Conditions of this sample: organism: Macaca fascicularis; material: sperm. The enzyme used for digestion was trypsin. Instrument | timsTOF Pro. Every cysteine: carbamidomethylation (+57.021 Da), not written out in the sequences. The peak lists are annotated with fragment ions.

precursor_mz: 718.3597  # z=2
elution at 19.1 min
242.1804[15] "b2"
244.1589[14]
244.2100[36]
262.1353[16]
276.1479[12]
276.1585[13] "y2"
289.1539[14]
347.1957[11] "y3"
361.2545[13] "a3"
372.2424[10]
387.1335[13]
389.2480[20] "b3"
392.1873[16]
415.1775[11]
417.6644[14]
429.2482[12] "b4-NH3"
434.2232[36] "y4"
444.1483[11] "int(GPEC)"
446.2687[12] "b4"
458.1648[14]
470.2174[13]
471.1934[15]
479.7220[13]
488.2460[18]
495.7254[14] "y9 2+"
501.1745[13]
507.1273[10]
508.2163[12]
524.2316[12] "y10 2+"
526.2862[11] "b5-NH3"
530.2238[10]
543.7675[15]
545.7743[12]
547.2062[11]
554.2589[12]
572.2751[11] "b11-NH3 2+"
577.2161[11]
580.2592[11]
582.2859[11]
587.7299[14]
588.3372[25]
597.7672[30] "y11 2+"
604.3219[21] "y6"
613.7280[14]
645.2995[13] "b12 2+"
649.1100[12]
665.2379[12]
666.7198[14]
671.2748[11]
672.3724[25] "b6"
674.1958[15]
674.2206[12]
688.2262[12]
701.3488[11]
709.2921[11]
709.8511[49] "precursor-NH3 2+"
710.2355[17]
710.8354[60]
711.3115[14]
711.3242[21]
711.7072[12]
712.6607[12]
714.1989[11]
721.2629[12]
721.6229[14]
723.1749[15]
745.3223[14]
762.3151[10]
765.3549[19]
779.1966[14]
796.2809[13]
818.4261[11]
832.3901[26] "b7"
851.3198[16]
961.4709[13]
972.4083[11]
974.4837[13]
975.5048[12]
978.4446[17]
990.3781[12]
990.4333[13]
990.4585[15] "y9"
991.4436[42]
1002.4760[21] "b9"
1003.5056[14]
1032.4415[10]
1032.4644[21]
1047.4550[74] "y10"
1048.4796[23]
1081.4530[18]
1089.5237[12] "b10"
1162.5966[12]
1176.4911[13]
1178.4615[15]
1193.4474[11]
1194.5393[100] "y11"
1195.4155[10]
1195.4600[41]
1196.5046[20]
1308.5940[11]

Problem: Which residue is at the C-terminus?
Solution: Lysine, K.

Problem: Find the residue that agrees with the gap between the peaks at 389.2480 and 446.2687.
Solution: Here the gap is 57.0207, a match for glycine (G) with its residue mass of 57.0215.

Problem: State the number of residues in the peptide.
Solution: The peptide is 13 residues long.

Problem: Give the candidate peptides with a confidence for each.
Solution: KLFGPECGLSAEK
Chance of being right: 99%